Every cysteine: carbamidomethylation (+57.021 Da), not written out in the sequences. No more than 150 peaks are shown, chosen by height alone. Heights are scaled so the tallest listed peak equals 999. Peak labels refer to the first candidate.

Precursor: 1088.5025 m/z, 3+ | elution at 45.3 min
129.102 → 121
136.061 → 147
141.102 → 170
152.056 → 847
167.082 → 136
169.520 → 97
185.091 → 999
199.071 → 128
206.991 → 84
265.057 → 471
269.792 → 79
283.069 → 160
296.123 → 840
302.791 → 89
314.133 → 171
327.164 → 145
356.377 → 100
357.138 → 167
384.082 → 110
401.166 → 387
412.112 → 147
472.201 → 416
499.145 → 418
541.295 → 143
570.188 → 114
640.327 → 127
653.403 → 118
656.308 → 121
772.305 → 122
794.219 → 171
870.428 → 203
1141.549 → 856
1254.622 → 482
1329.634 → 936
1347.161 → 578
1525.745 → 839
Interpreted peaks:
| m/z | ion |
|---|---|
| 283.069 | y2 |
| 412.112 | y3 |
| 499.145 | y4 |
| 570.188 | y5 |
| 870.428 | b8 |
| 1141.549 | b11 |
| 1329.634 | b13 |
| 1525.745 | b15 |
| 185.091 | y2-98 |
| 265.057 | y2-18 |
| 314.133 | y3-98 |
| 401.166 | y4-98 |
| 472.201 | y5-98 |
| 772.305 | y8-98 |
| 656.308 | b13-18^2 |
| 141.102 | a2 |
| 384.082 | internal SES(ph) |
| 541.295 | internal PVSEK |
Best hit: APTTVEDRVGDSTPVSEKPVSAAVDANASES(ph)P
Match probability: 90%
PTMs: phosphorylation on S31; Elemental formula: C132H216N37O57P; Theoretical neutral mass: 3262.4878 Da; Mass error: -0.7 ppm; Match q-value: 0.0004; Protein's organism: Homo sapiens; Neutral mass: 3262.486 Da; Order taken from the database: A1-R8, V9-D11, S12-T13, P14-V15, S16-N27, S31-P32

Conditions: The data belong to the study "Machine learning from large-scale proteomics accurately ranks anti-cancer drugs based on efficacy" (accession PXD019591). Source species: Homo sapiens. The sample: material: cancer cell line. Protein cleavage by trypsin. Note that the instrument was Q Exactive Plus.